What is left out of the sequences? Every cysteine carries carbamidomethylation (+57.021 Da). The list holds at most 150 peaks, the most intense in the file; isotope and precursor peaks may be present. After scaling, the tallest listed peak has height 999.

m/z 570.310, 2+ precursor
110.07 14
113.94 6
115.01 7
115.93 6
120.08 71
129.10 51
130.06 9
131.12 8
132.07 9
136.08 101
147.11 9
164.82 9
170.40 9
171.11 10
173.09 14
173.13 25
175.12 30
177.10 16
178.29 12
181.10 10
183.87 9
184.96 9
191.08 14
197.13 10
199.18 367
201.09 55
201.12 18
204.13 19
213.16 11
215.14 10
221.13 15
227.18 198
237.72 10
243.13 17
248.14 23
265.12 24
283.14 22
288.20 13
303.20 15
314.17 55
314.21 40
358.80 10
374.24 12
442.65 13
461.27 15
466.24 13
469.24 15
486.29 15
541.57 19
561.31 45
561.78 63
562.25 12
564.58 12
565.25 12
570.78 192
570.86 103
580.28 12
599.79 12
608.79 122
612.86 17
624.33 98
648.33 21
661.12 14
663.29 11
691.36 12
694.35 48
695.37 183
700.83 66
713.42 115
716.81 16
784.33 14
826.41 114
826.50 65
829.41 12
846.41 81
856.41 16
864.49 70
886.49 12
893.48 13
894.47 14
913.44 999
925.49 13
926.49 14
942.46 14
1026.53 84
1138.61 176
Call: LLSMAYSAVGK (0.99)
Modified residues: none; Calculated mass: 1138.6056 Da; Share of listed intensity explained: 55%; Bond coverage: 10 of 10; Source protein: Proteasome adapter and scaffold protein ECM29 (Ecpas, Q6PDI5); Organism: Mus musculus; Observed mass: 1138.605 Da
Fragment assignments: 129.10: y1-H2O, 136.08: imm Y, 147.11: y1, 171.11: internal AV, 173.13: internal LS-CO, 199.18: a2, 201.12: internal LS, 204.13: y2, 227.18: b2, 303.20: y3, 314.21: b3, 374.24: y4, 461.27: y5, 561.31: precursor-H2O++, 624.33: y6, 695.37: y7, 826.41: y8, 913.44: y9, 1026.53: y10

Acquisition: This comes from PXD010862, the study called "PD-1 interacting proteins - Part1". Sample source (organism): Mus musculus. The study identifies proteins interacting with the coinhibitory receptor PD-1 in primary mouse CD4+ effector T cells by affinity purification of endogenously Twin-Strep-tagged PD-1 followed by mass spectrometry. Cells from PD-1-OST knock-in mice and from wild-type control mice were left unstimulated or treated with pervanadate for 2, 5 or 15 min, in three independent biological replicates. Conditions of this sample: material: CD4+ effector T cells; extract: Strep-Tactin affinity purification of PD-1 complexes. Proteolysis was carried out with trypsin. Instrument = Orbitrap Fusion Lumos. Processing: isotope clusters collapsed and converted to charge 1; other peaks left as measured.